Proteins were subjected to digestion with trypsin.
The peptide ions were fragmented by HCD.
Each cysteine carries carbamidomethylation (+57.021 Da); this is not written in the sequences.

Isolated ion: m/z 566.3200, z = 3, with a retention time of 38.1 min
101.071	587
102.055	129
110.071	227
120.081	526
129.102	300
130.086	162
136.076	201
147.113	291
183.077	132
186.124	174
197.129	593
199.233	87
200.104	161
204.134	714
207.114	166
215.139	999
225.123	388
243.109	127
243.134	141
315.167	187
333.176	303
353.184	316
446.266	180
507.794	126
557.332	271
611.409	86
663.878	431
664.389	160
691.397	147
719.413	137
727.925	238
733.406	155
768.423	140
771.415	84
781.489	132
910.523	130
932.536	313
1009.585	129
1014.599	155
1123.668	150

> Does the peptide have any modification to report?
None to report.

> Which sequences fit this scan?
#1 ELQNVVGRNQLLEGK: strong

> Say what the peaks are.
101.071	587 [Q immonium]
102.055	129 [a1]
110.071	227 [?]
120.081	526 [?]
129.102	300 [y1-H2O]
130.086	162 [y1-NH3]
136.076	201 [?]
147.113	291 [y1]
183.077	132 [?]
186.124	174 [y2-H2O]
197.129	593 [?]
199.233	87 [?]
200.104	161 [?]
204.134	714 [y2]
207.114	166 [?]
215.139	999 [a2]
225.123	388 [b2-H2O]
243.109	127 [int(QN)]
243.134	141 [b2]
315.167	187 [y3-H2O]
333.176	303 [y3]
353.184	316 [b3-H2O]
446.266	180 [y4]
507.794	126 [?]
557.332	271 [?]
611.409	86 [?]
663.878	431 [y12 2+]
664.389	160 [?]
691.397	147 [?]
719.413	137 [?]
727.925	238 [?]
733.406	155 [?]
768.423	140 [?]
771.415	84 [?]
781.489	132 [?]
910.523	130 [?]
932.536	313 [?]
1009.585	129 [?]
1014.599	155 [?]
1123.668	150 [?]

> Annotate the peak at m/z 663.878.
The ion at m/z 663.878 is y12 2+, corresponding to the last 12 residues (NVVGRNQLLEGK), charge 2+.

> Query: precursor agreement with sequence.
The calculated m/z comes out at 566.3162, for an error of +6.7 ppm.

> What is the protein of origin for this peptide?
FYVE and coiled-coil domain-containing protein 1 (FYCO1, Q9BQS8), residues 624 to 638.

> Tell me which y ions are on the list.
y1, y2, y3, y4 and y12.